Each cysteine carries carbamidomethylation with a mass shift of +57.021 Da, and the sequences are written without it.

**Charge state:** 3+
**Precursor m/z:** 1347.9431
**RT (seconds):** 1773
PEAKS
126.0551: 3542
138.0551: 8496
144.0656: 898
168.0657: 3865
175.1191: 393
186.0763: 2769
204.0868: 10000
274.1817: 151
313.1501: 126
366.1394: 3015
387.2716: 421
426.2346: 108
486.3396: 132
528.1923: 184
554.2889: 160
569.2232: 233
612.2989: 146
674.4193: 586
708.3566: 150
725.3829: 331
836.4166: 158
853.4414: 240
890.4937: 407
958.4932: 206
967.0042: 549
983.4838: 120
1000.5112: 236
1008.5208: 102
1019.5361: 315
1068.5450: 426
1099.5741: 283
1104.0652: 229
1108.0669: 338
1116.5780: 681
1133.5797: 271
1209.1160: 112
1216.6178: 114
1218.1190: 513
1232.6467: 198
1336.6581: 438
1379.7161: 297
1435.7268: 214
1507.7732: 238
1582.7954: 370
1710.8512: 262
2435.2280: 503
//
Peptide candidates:
* LDAPTNLQFVNETDSTVLVR, glycosylated (about 1810 Da of glycan, composition uncertain): probable
Interpreted peaks: ox HexNAc at 204.0868, ox HexNAc fragment at 138.0551, ox HexNAc-2H2O at 168.0657, ox HexHexNAc at 366.1394, ox HexNAc-H2O at 186.0763, ox HexNAc fragment at 144.0656, Y0 2+ at 1116.5780, y6 at 674.4193, y17 2+ at 967.0042, Y1 2+ at 1218.1190, Y1 at 2435.2280, y3 at 387.2716, y8 at 890.4937, y1 at 175.1191, b7 at 725.3829, y9 at 1019.5361, y12 at 1379.7161, b10 at 1099.5741, y10 at 1133.5797, b8 at 853.4414, y13 at 1507.7732, b9 at 1000.5112, y17-NH3 2+ at 958.4932, y11 at 1232.6467, ox Hex2HexNAc at 528.1923, internal-PTNLQ at 554.2889, b8-NH3 at 836.4166, b7-NH3 at 708.3566, b6 at 612.2989, y4 at 486.3396, internal-PTN at 313.1501, b9-NH3 at 983.4838, internal-PTNL at 426.2346

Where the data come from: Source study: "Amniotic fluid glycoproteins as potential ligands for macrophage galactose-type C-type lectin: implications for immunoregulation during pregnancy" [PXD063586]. The sample comes from Homo sapiens. Recorded for this sample: material: amniotic fluid. Enzyme used for proteolysis: trypsin. For these measurements the instrument was Orbitrap Exploris 480.